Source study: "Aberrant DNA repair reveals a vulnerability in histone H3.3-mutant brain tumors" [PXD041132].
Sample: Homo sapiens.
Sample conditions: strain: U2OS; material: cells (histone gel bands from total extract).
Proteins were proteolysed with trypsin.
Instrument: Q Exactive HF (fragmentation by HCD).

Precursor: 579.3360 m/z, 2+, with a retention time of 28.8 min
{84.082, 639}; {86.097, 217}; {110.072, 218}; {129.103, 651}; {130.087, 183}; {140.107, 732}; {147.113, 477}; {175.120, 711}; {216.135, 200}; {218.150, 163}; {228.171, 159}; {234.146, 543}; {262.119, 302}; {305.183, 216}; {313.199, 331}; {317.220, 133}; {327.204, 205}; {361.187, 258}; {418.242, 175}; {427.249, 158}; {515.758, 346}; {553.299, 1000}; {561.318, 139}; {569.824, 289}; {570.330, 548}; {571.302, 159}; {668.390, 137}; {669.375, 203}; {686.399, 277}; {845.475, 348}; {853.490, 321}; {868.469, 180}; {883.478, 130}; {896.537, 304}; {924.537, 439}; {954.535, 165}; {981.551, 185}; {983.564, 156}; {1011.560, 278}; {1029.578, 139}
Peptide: VGRPTASK(prop)ASK [fairly high, 90%]
Mods: propionylation on K8
Formula: C49H88N16O16
Precursor error: +0.9 ppm
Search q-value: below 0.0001
Species: Homo sapiens
Observed mass: 1156.657 Da
Peaks accounted for:
  129.103 a2
  84.082 Imm-K-NH3
  570.330 parent-H2O 2+
  234.146 y2
  147.113 y1
  924.537 b9
  845.475 y8
  313.199 b3
  853.490 b8
  896.537 a9
  1011.560 b10
  305.183 y3
  669.375 b7
  216.135 y2-H2O
  130.087 y1-NH3
  418.242 b8-H2O 2+
  427.249 b8 2+
  983.564 y9-H2O